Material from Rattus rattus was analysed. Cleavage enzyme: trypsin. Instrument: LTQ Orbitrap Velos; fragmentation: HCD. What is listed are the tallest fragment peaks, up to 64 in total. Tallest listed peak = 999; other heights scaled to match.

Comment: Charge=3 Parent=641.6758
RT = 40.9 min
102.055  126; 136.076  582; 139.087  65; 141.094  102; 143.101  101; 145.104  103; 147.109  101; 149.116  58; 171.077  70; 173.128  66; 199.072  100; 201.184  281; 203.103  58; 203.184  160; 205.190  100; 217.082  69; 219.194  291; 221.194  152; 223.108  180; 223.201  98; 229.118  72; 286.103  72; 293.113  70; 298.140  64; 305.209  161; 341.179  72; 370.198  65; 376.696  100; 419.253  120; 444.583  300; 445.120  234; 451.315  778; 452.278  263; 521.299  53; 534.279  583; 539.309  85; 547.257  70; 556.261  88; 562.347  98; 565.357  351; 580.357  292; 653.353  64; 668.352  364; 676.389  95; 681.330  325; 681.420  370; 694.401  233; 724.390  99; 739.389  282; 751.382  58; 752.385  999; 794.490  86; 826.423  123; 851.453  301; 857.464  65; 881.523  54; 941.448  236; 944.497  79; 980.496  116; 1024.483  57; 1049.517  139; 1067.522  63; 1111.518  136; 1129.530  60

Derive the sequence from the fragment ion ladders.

Precursor record: m/z 641.6758 | charge 3+ | neutral mass 1922.006 Da.

From the C-terminus, the y series, with water plus one proton (19.018) as its origin:
y1 451.315: +432.297 = K(+304.21)
y2 580.357: +129.042 = E
y4 794.490: +214.133 = maybe L/I + T; order not shown
y5 881.523: +87.033 = S
Gap from the last y ion to MH+: 1041.49 = a stretch that the mass alone does not identify

b series | from N-terminus | start H+ (1.007):
b1 452.278: +451.271 = F with the terminal +304.21
b2 539.309: +87.031 = S
b3 668.352: +129.043 = E
b4 739.389: +71.037 = A
b5 826.423: +87.034 = S
b6 941.448: +115.025 = D
b8 1129.530: +188.082 = maybe S + T; order not shown

Given the precursor mass, the b ion at 941.448 and the y ion at 881.523 break bonds that are 101.05 apart: T

Combined: [iTRAQ8plex]-FSEASDTS{214.133}EK[iTRAQ8plex]. These steps give only the mass of each gap.

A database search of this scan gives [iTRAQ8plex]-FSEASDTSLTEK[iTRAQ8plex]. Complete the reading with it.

The gap of 214.133 is LT, calculated 214.132.
Whole peptide: calculated 1922.009 Da, measured 1922.006.

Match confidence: 0.99
Fragment assignments: 451.315 = y1 +K[iTRAQ8plex], 580.357 = y2 +E, 794.490 = y4 +LT, 881.523 = y5 +S, 452.278 = b1 +[iTRAQ8plex]-F, 539.309 = b2 +S, 668.352 = b3 +E, 739.389 = b4 +A, 826.423 = b5 +S, 941.448 = b6 +D, 1129.530 = b8 +TS, 562.347 = y2-18, 521.299 = b2-18, 1024.483 = b7-18, 1111.518 = b8-18, 102.055 = imm E, 305.209 = intact tag